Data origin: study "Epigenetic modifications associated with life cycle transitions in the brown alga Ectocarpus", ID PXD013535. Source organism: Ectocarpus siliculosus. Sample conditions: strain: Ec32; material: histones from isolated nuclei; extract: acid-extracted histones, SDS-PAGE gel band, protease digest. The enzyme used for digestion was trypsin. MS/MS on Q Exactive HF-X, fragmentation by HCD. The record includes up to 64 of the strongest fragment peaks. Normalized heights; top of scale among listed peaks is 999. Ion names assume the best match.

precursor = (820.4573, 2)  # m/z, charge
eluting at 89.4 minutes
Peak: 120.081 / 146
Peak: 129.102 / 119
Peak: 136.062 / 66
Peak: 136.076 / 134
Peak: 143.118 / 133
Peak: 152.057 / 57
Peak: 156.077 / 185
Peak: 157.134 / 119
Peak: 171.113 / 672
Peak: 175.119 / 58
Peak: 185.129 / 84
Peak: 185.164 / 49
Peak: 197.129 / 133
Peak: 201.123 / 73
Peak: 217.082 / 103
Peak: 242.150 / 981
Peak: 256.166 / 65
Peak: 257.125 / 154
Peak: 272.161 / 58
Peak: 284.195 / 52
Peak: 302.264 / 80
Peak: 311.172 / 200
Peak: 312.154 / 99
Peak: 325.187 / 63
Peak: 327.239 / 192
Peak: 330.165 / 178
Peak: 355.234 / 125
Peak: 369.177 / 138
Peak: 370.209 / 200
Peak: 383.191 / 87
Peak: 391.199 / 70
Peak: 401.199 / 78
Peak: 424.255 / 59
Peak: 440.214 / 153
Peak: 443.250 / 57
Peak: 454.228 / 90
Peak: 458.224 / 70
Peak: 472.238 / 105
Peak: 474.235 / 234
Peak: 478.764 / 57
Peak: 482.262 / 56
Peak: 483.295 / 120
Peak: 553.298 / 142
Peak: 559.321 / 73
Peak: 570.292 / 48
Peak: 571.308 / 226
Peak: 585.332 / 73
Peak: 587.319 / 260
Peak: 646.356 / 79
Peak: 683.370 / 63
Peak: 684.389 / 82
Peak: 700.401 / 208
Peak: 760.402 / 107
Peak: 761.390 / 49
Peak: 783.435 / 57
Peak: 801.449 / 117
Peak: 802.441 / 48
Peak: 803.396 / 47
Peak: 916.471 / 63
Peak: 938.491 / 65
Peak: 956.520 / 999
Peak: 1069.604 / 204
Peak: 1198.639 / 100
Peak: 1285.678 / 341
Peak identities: y1 +H 156.077; y2 +T 257.125; y3 +L 370.209; y4 +I 483.295; y5 +Y 646.356; y6 +N 760.402; y8 +PV 956.520; y8²⁺ 478.764; y9 +L 1069.604; y10 +E 1198.639; y11 +S 1285.678; b2 +VA 171.113; b3 +A 242.150; b4 +L 355.234; b6 +SE 571.308; b7 +L 684.389; b5-H2O 424.255; b6-H2O 553.298; a2 143.118; a4 327.239; internal AL-CO 157.134; internal AL 185.129; internal PV 197.129; internal LS 201.123; internal SE 217.082; internal AAL 256.166; internal ALS 272.161; internal PVN 311.172; internal LSE-H2O 312.154; internal LSE 330.165; internal NYI 391.199; internal LSEL 443.250; internal PVNY 474.235; internal PVNYI 587.319; internal PVNYIL 700.401; Imm-Y 136.076
Best candidate: VAALSELPVNYILTH (99%)
Modifications: none | Elemental formula: C76H122N18O22 | Calculated monoisotopic mass: 1638.8981 Da | Matched intensity: 77% | Bonds covered: 12 of 14 | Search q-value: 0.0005 | Cleavage: one end was not made by the enzyme | Stretches of unproven order: V1-A2, P8-V9